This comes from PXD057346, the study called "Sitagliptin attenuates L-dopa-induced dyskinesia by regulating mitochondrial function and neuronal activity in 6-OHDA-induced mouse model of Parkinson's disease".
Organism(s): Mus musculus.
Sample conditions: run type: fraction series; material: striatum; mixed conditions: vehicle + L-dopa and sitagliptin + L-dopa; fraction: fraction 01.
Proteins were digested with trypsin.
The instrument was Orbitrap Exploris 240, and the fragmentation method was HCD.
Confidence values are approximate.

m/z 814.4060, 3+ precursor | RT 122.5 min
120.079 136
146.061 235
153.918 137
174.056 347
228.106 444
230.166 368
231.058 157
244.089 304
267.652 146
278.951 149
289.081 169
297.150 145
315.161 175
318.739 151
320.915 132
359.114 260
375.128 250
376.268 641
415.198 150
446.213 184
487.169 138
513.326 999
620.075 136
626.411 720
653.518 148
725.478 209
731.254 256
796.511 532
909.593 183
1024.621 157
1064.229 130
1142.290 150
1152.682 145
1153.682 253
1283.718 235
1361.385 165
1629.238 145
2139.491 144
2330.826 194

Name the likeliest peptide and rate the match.
[Acetyl]-MDDQQALNSIMQDLAVLHK[TMT6plex] [99%]

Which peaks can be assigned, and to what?
- a1, 146.061
- b1, 174.056
- whole tag, 230.166
- internal DD, 231.058
- internal DQ, 244.089
- b2, 289.081
- internal LNS-18, 297.150
- internal LNS, 315.161
- internal DDQ, 359.114
- internal MQD, 375.128
- y1, 376.268
- internal DDQQ, 487.169
- y2, 513.326
- y3, 626.411
- y4, 725.478
- b6, 731.254
- y5, 796.511
- y6, 909.593
- y7, 1024.621
- y8, 1152.682
- y9, 1283.718

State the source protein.
Mitogen-activated protein kinase kinase kinase 2 (Map3k2, Q61083), residues 1 to 19.

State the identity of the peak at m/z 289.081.
The signal at m/z 289.081 is annotated b2: the first 2 residues (MD), charge 1+.

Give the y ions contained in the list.
y1, y2, y3, y4, y5, y6, y7, y8 and y9.

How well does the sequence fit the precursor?
That is an error of -13.6 ppm, since the calculated m/z is 814.4171.